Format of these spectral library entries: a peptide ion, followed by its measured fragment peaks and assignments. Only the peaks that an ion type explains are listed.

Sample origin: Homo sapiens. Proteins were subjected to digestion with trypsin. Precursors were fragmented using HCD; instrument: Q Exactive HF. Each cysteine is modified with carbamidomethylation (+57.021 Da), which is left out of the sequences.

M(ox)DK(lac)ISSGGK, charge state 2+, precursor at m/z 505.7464
204.135: 17 <y2>
261.156: 22 <y3>
263.071: 6 <b2>
348.187: 26 <y4>
399.190: 18 <b3-64>
435.220: 100 <y5>
445.181: 8 <b3-18>
463.188: 36 <b3>
473.746: 25 <precursor-64(2+)>
548.306: 67 <y6>
748.421: 22 <y7>
863.446: 17 <y8>
Match confidence: strong

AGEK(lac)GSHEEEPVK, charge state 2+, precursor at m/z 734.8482
343.235: 68 <y3>
454.269: 16 <y4-18>
458.225: 20 <b4>
606.297: 32 <y10(2+)>
612.254: 23 <b11(2+)>
867.415: 27 <y7>
997.420: 24 <b9>
1011.481: 100 <y9>
1126.465: 52 <b10>
Match confidence: strong